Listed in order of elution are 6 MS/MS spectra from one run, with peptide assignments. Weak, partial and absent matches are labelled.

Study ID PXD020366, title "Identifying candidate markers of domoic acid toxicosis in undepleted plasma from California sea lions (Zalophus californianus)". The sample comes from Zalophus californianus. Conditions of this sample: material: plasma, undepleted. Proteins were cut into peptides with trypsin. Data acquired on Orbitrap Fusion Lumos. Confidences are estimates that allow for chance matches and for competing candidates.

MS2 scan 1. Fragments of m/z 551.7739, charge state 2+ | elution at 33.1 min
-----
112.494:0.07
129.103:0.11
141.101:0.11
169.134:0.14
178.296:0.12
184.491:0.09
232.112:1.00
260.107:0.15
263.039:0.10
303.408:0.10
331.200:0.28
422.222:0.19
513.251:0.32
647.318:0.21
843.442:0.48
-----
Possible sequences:
- C(cam)VPVC(cam)GVPSK [75%]
Identified fragments:
232.112	a2
843.442	y8
513.251	int. PVC(cam)GV
331.200	y3
647.318	y6
422.222	y8++
260.107	b2
129.103	y1-H2O

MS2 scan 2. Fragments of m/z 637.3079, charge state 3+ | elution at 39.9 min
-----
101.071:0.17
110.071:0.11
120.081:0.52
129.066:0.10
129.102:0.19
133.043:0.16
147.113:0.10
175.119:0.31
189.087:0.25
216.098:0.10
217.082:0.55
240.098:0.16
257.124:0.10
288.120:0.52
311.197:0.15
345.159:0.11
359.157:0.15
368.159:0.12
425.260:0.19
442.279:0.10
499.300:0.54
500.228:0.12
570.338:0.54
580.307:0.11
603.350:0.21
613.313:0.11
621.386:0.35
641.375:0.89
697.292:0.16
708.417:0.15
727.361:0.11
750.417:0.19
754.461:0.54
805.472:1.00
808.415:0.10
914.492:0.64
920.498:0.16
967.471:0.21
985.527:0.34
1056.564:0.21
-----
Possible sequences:
- QQQADGSFQDPSPVLHR [90%]
Elemental formula: C81H124N26O28 | Monoisotopic mass: 1908.9078 Da | Cleavages seen: 7 of 16 | From protein: Complement C4-B-like (LOC113927201, A0A6J2DQU4) | Cleavage: one end was not made by the enzyme
Identified fragments:
805.472	y7
120.081	imm(F)
621.386	y5
175.119	y1
425.260	y3
101.071	a1
240.098	b2-NH3
920.498	y8
697.292	b7-H2O
311.197	y5++
708.417	y6
368.159	b3-NH3
110.071	imm(H)
257.124	b2

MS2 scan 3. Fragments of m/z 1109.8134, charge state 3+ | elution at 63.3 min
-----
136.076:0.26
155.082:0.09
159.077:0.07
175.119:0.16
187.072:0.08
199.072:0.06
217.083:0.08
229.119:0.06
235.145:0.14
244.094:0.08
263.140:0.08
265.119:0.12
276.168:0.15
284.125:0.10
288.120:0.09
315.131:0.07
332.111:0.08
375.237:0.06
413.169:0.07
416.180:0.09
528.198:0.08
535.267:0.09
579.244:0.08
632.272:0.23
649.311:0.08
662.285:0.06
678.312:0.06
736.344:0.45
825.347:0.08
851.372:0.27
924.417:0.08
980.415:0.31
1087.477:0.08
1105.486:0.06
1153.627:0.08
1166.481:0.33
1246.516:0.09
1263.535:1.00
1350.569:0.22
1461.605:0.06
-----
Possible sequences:
- VYTGEQYTYILDASEDQSPGEEDSNC(cam)VTR picked at isotope +1 [98%]
Elemental formula: C139H208N36O57S | Monoisotopic mass: 3325.4205 Da | Cleavages seen: 14 of 28 | From protein: Ceruloplasmin (LOC113918504, A0A6J2CL08)
Identified fragments:
1263.535	y11
736.344	y6
1166.481	y10
980.415	y8
851.372	y7
136.076	imm(Y)
632.272	y11++
1350.569	y12
175.119	y1
276.168	y2
235.145	a2
265.119	int. YT
284.125	int. PGE
535.267	y4
288.120	int. TGE
1246.516	y11-NH3
155.082	int. PG
416.180	int. TGEQ
217.083	int. SE
244.094	int. DQ
649.311	y5
924.417	b8-H2O
263.140	b2
528.198	int. PGEED
332.111	int. SED
187.072	int. GE
1087.477	b9-H2O
159.077	int. TG
413.169	int. PGEE
315.131	int. GEQ
375.237	y3
1105.486	b9
1461.605	y13-NH3
229.119	int. LD
199.072	int. SE-H2O
678.312	b6

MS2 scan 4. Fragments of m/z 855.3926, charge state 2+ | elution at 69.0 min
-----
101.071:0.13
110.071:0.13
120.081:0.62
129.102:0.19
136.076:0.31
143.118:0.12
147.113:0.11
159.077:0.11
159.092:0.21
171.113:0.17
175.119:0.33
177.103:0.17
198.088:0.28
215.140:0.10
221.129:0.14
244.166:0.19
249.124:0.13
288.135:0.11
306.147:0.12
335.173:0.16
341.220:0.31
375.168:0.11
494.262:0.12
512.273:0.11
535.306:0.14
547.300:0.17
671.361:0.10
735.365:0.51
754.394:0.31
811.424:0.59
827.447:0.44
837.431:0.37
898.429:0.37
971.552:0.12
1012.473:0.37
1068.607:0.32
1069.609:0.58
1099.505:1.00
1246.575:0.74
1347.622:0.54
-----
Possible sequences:
- ASGFTFSNYGMSWVR [99%]
Elemental formula: C78H108N20O22S | Monoisotopic mass: 1708.7668 Da | Cleavages seen: 9 of 14 | Cleavage: one end was not made by the enzyme
Identified fragments:
1099.505	y9
1246.575	y10
120.081	imm(F)
1347.622	y11
735.365	y6
898.429	y7
1012.473	y8
175.119	y1
136.076	imm(Y)
198.088	b3-H2O
159.092	imm(W)
547.300	y4
221.129	int. FT-CO
249.124	int. FT
306.147	int. GFT
159.077	b2
288.135	int. GFT-H2O

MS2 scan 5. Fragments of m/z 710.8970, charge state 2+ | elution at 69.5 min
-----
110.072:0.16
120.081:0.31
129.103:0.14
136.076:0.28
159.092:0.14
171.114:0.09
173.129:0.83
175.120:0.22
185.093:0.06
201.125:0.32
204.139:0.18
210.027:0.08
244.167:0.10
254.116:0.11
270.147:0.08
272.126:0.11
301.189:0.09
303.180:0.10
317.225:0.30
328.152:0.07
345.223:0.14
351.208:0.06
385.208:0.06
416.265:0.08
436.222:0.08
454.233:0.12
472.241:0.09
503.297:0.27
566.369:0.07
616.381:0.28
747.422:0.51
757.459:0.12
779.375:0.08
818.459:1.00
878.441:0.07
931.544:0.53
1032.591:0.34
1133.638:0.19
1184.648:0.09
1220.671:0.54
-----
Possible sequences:
- SISTTLAMLSLGAR [99%]
Elemental formula: C60H109N17O20S | Monoisotopic mass: 1419.7755 Da | Cleavages seen: 11 of 13 | From protein: Plasma serine protease inhibitor isoform X1 (SERPINA5, A0A6J2B1I8) | Cleavage: one end was not made by the enzyme
Identified fragments:
818.459	y8
173.129	a2
1220.671	y12
931.544	y9
747.422	y7
1032.591	y10
201.125	b2
616.381	y6
503.297	y5
175.120	y1
1133.638	y11
303.180	y3
472.241	b5-H2O
171.114	int. LG
416.265	y4
270.147	b3-H2O

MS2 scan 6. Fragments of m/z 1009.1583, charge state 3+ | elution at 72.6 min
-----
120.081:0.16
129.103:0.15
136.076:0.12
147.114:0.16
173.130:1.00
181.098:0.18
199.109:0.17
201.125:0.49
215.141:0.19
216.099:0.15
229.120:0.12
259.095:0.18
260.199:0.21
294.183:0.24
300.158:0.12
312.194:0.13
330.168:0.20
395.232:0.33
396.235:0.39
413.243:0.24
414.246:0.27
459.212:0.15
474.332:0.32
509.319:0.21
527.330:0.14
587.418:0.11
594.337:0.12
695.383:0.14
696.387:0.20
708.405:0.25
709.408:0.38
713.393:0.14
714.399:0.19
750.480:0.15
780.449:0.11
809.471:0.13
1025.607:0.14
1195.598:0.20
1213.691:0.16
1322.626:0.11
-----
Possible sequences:
- SIEELNNNVESVSQSSASTFQYITLLK + an aluminium ion in place of three protons (+23.958 Da) (site open) [40%]
Identified fragments:
173.130	a2
201.125	b2
474.332	y4
260.199	y2
330.168	b3
1213.691	y10
147.114	y1
120.081	imm(F)
750.480	y6
129.103	y1-H2O
1025.607	y8
136.076	imm(Y)
587.418	y5